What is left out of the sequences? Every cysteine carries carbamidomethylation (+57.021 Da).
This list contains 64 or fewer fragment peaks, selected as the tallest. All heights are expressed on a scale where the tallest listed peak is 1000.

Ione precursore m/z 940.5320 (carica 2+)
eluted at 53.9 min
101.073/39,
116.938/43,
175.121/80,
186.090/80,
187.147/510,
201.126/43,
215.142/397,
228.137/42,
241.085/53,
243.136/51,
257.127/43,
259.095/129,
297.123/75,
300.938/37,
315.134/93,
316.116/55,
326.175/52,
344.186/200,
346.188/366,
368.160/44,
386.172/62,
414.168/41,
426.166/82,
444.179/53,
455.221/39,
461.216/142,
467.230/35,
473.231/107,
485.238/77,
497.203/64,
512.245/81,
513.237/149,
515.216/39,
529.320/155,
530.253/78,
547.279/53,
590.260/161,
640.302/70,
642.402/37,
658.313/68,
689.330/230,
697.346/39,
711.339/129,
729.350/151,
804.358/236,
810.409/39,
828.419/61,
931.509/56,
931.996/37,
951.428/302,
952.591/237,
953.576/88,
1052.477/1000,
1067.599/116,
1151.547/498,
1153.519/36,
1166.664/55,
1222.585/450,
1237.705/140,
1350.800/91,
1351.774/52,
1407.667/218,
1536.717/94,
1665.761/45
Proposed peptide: QTSNVIAVDPNVIPLGSR
Certainty: 0.90
Modified residues: none
Calculated monoisotopic mass: 1879.0163 Da
Error: +17.6 ppm
Explained intensity: 11%
Bond coverage: 7 of 17
Protein: 3D domain-containing protein (RAK27_01170, A0AAW9JP64)
Residues the ladder does not order: Q1-V5, D9-V12, P14-S17
Fragment annotation: 101.07 a1 | 175.12 y1 | 414.17 b4-NH3 | 513.24 b5-NH3 | 529.32 y5 | 642.40 y6 | 1067.60 y10 | 1166.66 y11 | 1237.71 y12 | 1350.80 y13
Probably mixed in: TLEEGQAVTFDVEDGNR, 2+, precursor 940.45. Ions: 215.14 b2 | 344.19 b3 | 346.19 y3 | 461.22 y4 | 473.23 b4 | 530.25 b5 | 590.26 y5 | 658.31 b6 | 689.33 y6 | 729.35 b7 | 804.36 y7 | 828.42 b8 | 951.43 y8 | 1052.48 y9 | 1151.55 y10 | 1222.59 y11 | 1407.67 y13 | 1536.72 y14 | 1665.76 y15

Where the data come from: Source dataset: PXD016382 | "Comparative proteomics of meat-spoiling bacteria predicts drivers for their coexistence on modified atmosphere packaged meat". Enzymatic digestion was performed using trypsin. Instrument and fragmentation method: Q Exactive HF-X, HCD.